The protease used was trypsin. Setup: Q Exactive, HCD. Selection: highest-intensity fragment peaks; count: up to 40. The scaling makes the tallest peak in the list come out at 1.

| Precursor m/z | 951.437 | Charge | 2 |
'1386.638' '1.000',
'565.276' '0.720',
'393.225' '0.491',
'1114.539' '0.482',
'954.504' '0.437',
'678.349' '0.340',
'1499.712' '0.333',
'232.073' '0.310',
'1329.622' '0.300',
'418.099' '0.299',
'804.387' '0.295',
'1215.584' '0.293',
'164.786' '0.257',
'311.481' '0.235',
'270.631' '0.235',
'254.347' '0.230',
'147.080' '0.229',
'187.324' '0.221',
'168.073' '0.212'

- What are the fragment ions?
  - 393.23: y3
- 565.28: y5
- 678.35: y6
- 954.50: y8
- 1114.54: y9
- 1215.58: y10
- 1329.62: y11
- 1386.64: y12
- 1499.71: y13
- 232.07: b2

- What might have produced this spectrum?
  AC(cam)GNLGNTC(cam)YLLGDFAR (confident, 99%)

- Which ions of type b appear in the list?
  b2.

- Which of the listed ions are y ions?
  y3, y5, y6, y8, y9, y10, y11, y12 and y13.